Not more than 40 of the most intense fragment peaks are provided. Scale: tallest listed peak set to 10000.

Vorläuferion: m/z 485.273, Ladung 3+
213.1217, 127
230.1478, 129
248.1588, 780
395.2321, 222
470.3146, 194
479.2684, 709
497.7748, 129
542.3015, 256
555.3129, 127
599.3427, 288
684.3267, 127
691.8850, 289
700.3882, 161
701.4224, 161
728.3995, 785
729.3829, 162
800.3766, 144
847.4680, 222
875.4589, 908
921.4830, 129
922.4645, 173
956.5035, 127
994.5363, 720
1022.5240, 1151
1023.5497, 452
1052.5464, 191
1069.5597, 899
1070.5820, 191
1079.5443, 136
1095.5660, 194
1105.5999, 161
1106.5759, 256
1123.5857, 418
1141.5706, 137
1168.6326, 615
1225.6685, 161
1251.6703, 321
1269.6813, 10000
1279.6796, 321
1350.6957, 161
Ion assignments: {"y2-H2O": 230.1478, "y2": 248.1588, "y3": 395.2321, "prec-H2O+++": 479.2684, "y4": 542.3015, "y11++": 691.8850, "y6": 800.3766, "y8-NH3": 1052.5464, "y8": 1069.5597, "y9": 1168.6326, "y10-H2O": 1251.6703, "y10": 1269.6813}
Rank 1: AITVLREEFFTK
Reliability: high
Modified residues: none; Chemical formula: C68H108N16O19; Intensity explained: 64%; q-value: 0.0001

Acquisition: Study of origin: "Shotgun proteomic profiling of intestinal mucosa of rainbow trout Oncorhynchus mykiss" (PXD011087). Sample source (organism): Oncorhynchus mykiss. Posterior intestinal mucosa scraped, pooled from 3 fish, lysed in urea/thiourea/CHAPS buffer, FASP digestion with trypsin/Lys-C, iRT peptides spiked; microflow C18 LC on TripleTOF 5600+, information-dependent acquisition (Top-40) for library, SWATH for quantification. The protein sample was treated with trypsin for digestion. The instrument used was TripleTOF 5600.